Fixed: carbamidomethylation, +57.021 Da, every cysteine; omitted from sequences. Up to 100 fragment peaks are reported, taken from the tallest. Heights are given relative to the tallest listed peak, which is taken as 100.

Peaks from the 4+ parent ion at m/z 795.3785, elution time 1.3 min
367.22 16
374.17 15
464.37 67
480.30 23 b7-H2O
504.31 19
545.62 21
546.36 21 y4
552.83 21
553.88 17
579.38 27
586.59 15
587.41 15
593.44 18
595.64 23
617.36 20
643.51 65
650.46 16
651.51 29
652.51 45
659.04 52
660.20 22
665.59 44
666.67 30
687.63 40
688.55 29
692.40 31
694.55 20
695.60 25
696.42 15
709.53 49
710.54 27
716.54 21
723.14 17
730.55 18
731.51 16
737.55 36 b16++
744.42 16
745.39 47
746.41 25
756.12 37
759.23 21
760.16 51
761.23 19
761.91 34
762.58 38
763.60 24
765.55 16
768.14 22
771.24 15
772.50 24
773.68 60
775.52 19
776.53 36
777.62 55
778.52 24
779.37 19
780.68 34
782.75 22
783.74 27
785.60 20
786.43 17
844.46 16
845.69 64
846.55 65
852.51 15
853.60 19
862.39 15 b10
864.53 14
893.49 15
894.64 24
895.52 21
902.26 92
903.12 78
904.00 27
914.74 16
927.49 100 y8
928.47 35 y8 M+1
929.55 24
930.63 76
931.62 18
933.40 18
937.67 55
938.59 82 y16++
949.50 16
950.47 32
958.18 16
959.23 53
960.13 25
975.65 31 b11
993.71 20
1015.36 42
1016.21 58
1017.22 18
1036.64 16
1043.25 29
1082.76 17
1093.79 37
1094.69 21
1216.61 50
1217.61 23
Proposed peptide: VAAGAGASNYINTIAVEDEP(ox)EYPGNLELER (doubtful, 25%); VAAGAGASNYINTIAVEDEPEYP(ox)GNLELER (doubtful, 5%); anything else (leaning, 70%)
Precursor neutral mass: 3177.485 Da

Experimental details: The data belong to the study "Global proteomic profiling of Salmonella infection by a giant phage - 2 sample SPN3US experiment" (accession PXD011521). Proteolysis: trypsin. Data acquired on LTQ Orbitrap Velos. MS2 resolution: low (0.5 m/z tolerance).